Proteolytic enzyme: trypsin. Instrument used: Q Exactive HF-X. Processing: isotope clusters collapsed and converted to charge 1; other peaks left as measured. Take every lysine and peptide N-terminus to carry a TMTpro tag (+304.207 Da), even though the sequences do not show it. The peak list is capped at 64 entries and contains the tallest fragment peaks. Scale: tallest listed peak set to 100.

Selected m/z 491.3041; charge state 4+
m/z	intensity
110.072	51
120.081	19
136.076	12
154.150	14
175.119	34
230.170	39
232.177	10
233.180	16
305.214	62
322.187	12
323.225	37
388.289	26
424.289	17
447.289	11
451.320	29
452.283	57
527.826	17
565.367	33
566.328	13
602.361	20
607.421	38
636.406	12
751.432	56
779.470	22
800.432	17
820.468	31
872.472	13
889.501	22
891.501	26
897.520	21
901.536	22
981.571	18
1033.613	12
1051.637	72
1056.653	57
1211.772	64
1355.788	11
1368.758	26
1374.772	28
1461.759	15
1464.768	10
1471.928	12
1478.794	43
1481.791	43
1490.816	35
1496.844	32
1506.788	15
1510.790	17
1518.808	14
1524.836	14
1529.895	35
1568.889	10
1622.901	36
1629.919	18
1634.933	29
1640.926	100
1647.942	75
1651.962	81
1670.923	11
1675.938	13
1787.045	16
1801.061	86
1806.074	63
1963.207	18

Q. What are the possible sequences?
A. FIADGKDRK
Probability: 0.99

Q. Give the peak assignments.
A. 120.081 F immonium, 305.214 whole tag, 424.289 a1, 451.320 y1, 452.283 b1, 565.367 b2, 607.421 y2, 636.406 b3, 751.432 b4, 1211.772 y5, 1355.788 b7